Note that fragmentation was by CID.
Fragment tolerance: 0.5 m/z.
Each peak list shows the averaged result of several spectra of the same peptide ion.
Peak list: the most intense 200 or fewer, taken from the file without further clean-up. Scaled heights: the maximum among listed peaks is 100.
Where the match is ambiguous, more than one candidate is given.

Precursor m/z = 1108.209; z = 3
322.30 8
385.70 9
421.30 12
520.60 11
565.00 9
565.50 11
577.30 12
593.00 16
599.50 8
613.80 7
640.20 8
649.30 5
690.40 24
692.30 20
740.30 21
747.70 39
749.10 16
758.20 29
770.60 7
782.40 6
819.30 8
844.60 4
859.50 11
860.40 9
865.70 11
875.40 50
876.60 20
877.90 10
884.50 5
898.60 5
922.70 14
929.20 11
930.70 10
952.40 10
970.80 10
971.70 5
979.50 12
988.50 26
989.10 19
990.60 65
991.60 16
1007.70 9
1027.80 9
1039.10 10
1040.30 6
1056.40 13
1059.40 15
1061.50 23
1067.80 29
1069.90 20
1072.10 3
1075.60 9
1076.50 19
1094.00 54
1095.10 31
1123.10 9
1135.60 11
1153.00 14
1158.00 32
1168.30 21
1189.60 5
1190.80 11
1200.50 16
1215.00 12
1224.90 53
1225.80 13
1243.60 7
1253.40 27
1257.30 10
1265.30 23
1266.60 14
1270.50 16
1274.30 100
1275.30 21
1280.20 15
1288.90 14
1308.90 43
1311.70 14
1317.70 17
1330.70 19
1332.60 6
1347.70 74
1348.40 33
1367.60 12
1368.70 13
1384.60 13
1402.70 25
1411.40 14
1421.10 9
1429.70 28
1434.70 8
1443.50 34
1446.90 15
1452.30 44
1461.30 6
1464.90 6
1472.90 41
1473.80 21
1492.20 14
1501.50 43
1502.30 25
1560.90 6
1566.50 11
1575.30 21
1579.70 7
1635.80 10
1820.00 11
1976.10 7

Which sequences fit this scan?
AGSYSYFPQDNHGPLELVGTAGADGAGGLVVFR (confidence 98%)

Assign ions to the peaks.
322.30: y2, 421.30: y3, 690.40: y6, 747.70: y7, 875.40: y9, 990.60: y10, 1061.50: y11, 1189.60: y13, 1347.70: y15, 1446.90: y16, 1274.30: y26++, 1472.90: y29++, 1367.60: b12, 1976.10: b18, 988.50: b18++, 1067.80: b20++, 1224.90: b24++, 1253.40: b25++, 1288.90: b26++, 1501.50: b31++, 1330.70: y15-NH3, 1265.30: y26-H2O++, 979.50: b18-H2O++, 1094.00: b21-H2O++, 1158.00: b23-H2O++, 1492.20: b31-H2O++, 1429.70: y28++ or y16-NH3, 876.60: y9 13C, 991.60: y10 13C, 1368.70: b12 13C

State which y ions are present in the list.
y2, y3, y6, y7, y9, y10, y11, y13, y15, y16, y26 and y29.

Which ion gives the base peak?
At m/z 1274.30: y26++, corresponding to the last 26 residues (PQDNHGPLELVGTAGADGAGGLVVFR), charge 2+.

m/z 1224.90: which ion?
The peak at m/z 1224.90 is b24++: the first 24 residues (AGSYSYFPQDNHGPLELVGTAGAD), charge 2+.

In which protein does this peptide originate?
Protein cft1 (cft1, O74733), residues 510 to 542.